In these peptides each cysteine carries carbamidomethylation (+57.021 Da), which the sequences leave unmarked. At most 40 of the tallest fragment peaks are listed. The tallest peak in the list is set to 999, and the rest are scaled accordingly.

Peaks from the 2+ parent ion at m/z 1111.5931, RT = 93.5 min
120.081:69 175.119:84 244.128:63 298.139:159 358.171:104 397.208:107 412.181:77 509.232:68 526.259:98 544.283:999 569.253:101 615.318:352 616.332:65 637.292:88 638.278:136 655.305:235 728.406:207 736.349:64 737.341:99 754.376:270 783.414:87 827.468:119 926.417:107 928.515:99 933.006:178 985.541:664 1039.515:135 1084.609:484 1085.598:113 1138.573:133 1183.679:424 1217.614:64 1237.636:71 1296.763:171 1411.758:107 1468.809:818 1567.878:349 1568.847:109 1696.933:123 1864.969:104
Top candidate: SGVNPAEVGDIVVGTVLAPGSQR (99%)
Elemental formula: C95H160N28O33 | Explained intensity: 90% | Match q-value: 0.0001 | Organism: Marchantia polymorpha
Fragment annotation: 175.12 -> y1, 244.13 -> b3, 298.14 -> internal-PAE, 358.17 -> b4, 397.21 -> internal-PAEV, 412.18 -> internal-NPAE, 509.23 -> b6-NH3, 526.26 -> b6, 544.28 -> y5, 569.25 -> internal-PAEVGD, 615.32 -> y6, 637.29 -> b7-H2O, 638.28 -> b7-NH3, 655.31 -> b7, 728.41 -> y7, 737.34 -> b8-NH3, 754.38 -> b8, 827.47 -> y8, 926.42 -> b10, 928.52 -> y9, 933.01 -> y19²⁺, 985.54 -> y10, 1039.52 -> b11, 1084.61 -> y11, 1138.57 -> b12, 1183.68 -> y12, 1237.64 -> b13, 1296.76 -> y13, 1468.81 -> y15, 1567.88 -> y16, 1696.93 -> y17

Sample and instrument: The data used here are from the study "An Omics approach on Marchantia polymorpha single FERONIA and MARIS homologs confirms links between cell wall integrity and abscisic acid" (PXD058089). Taxon: Marchantia polymorpha. Conditions of this sample: run type: fraction series; material: thallus with rhizoids; pooled conditions: Tak-1, Tak-2, Mpfer-1, Mpmri-1; extract: strong cation exchange fractionation; fraction: SCX fraction 5. Proteins were cut into peptides with trypsin. These are HCD spectra acquired on Q Exactive Plus.